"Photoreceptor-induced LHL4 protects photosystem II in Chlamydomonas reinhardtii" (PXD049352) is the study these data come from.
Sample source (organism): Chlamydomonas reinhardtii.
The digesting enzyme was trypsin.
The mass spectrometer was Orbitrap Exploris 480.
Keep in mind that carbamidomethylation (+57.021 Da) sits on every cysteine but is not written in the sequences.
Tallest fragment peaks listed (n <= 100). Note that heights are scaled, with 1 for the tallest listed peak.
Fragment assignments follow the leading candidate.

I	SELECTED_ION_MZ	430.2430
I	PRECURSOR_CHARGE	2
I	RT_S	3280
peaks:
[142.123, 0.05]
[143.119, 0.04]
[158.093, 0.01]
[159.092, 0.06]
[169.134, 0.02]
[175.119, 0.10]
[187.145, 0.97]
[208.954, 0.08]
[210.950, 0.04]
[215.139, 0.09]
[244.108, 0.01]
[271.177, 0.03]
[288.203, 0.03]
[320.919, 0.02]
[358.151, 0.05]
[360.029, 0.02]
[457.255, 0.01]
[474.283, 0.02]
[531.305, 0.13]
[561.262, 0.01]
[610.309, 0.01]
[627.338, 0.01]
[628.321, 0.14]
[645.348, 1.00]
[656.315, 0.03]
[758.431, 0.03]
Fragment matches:
645.348 → y5
187.145 → a2
628.321 → y5-NH3
531.305 → y4
175.119 → y1
215.139 → b2
159.092 → imm(W)
358.151 → internal-NGW
271.177 → y2-NH3
758.431 → y6
288.203 → y2
474.283 → y3
244.108 → internal-GW
457.255 → y3-NH3
158.093 → y1-NH3
Top hit: TINGWLR, almost certain
Mods: none; Formula: C39H62N12O10; Monoisotopic mass: 858.4712 Da; Explained intensity: 89%; Protein: Photosystem I P700 chlorophyll a apoprotein A1 (psaA, P12154); Residues: 641-647; Taxon: Chlamydomonas reinhardtii; Measured neutral mass: 858.471 Da; Order taken from the database: none